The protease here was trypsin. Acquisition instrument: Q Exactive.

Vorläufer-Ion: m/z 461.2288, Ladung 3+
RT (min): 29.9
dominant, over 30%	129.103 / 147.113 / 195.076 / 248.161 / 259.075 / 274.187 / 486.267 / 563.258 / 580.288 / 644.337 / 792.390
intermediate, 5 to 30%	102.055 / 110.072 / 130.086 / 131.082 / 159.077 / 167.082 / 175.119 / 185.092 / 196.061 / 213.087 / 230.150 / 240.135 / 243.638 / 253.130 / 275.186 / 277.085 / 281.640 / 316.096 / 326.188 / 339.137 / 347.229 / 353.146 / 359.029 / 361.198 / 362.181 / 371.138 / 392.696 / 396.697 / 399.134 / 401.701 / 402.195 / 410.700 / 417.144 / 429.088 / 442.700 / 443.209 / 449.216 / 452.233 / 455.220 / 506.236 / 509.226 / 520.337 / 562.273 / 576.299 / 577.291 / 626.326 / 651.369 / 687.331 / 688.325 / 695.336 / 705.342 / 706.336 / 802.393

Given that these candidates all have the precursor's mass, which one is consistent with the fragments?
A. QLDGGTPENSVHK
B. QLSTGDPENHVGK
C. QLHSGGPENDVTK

Answer: C

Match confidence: very high
Fragment annotation: b6-NH3 at 563.258, y1-H2O at 129.103, y2 at 248.161, b6 at 580.288, y1 at 147.113, y5 at 576.299, Imm-H at 110.072, y7^2 at 401.701, y1-NH3 at 130.086, b6-H2O at 562.273, y6-H2O at 687.331, y6 at 705.342, y3 at 347.229, b5-NH3 at 506.236, b4-NH3 at 449.216, Imm-E at 102.055, b3-NH3 at 362.181, b6-H2O^2 at 281.640, b10-H2O^2 at 509.226, prec-H2O^3 at 455.220, y2-H2O at 230.150, y7 at 802.393, y7-H2O^2 at 392.696, b5-H2O^2 at 253.130, b3-H2O at 361.198